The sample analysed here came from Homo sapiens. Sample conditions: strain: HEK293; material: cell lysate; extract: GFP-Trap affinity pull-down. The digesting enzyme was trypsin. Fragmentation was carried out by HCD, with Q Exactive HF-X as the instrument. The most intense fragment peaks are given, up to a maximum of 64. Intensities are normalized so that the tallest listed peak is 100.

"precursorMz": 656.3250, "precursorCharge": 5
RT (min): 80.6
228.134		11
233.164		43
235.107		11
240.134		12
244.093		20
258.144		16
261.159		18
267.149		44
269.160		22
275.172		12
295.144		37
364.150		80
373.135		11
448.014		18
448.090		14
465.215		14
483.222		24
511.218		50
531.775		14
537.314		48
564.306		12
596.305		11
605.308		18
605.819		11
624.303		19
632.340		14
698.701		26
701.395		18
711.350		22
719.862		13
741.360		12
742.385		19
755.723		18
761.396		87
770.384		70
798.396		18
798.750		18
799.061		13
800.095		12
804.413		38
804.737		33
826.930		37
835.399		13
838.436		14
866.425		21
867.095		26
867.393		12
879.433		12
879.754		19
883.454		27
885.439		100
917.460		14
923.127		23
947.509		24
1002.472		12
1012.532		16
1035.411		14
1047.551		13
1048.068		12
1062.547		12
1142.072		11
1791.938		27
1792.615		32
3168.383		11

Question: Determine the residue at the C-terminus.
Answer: K, that is, lysine.

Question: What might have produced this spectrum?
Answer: TDFFIGGEEGMAEKLITQTFSHHNQLAQK (0.99)

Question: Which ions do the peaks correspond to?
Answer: 228.134 int. IGG, 233.164 int. FI-CO, 235.107 int. FS, 244.093 int. GGE, 258.144 y2-NH3, 261.159 int. FI, 267.149 int. FF-CO, 275.172 y2, 295.144 int. FF, 364.150 b3, 373.135 int. GGEE, 483.222 a4, 511.218 b4, 531.775 y9^2+, 596.305 y10-H2O^2+, 605.308 y10^2+, 624.303 b5, 698.701 y18^3+, 701.395 y6, 711.350 y12-NH3^2+, 719.862 y12^2+, 742.385 y19^3+, 761.396 y20^3+, 770.384 y13^2+, 804.413 y21^3+, 826.930 y14^2+, 866.425 y23^3+, 867.393 b8, 885.439 y24^3+, 923.127 y25^3+, 947.509 y16^2+, 1047.551 y18^2+, 1062.547 y9

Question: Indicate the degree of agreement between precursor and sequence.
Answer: theoretical_mz=656.3247; error=+0.4 ppm.

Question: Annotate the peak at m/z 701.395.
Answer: m/z 701.395 represents y6, namely the last 6 residues (NQLAQK), charge 1+.

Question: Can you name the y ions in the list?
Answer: y2, y6, y9, y10, y12, y13, y14, y16, y18, y19, y20, y21, y23, y24 and y25.

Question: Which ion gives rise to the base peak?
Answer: m/z 885.439 is due to y24^3+, that is, the last 24 residues (GGEEGMAEKLITQTFSHHNQLAQK), charge 3+.